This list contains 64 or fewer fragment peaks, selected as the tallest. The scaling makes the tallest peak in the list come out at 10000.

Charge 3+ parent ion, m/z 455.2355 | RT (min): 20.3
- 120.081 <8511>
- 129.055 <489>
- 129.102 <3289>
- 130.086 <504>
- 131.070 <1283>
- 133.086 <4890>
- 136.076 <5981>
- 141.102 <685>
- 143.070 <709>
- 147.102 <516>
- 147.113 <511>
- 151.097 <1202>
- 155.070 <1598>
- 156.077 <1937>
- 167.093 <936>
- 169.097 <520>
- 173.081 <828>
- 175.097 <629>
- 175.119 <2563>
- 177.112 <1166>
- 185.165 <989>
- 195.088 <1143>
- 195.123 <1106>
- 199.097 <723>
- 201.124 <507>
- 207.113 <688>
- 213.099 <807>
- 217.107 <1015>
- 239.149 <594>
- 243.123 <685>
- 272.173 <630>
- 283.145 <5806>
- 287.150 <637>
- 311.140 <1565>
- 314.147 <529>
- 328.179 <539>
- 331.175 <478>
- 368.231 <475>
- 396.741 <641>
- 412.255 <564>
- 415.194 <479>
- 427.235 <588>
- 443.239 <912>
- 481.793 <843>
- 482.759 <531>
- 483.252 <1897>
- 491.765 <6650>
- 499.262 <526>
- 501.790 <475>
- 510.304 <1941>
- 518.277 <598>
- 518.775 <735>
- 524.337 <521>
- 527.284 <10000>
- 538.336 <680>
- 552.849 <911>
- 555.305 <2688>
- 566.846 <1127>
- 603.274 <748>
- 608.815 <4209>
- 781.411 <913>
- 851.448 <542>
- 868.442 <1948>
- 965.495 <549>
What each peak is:
120.081: Imm-F
136.076: Imm-Y
141.102: int AP-CO
169.097: int AP
175.119: y1
283.145: a2
311.140: b2
328.179: y8^3
331.175: int SSR
443.239: y7^2
482.759: y8-H2O^2
483.252: y8-NH3^2
491.765: y8^2
518.277: y9-H2O^2
518.775: y9-NH3^2
527.284: y9^2
555.305: y4
608.815: y10^2
781.411: y6-NH3
868.442: y7-NH3
965.495: y8-NH3
Top candidate: FYAPSSRPPWR, probability 0.99
Mods: none | Formula: C65H90N18O15 | Mass error: +1.0 ppm | Matched intensity: 58% | Source protein: Zinc finger protein-like 1 homolog (CG5382, Q9VD26) | Taxon: Drosophila melanogaster | Observed mass: 1362.685 Da | Order not shown by the fragments: S5-R7, P8-W10

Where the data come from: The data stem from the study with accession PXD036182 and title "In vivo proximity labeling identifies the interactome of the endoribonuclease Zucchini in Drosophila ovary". The specimen is from Drosophila melanogaster. Sample conditions: material: ovary; genotype: transgenic Zucchini-TurboID; treatment: bait: Zucchini-TurboID; extract: streptavidin-enriched biotinylated peptides. The proteins underwent trypsin digestion. The spectra come from Orbitrap Eclipse, and fragmentation was by HCD.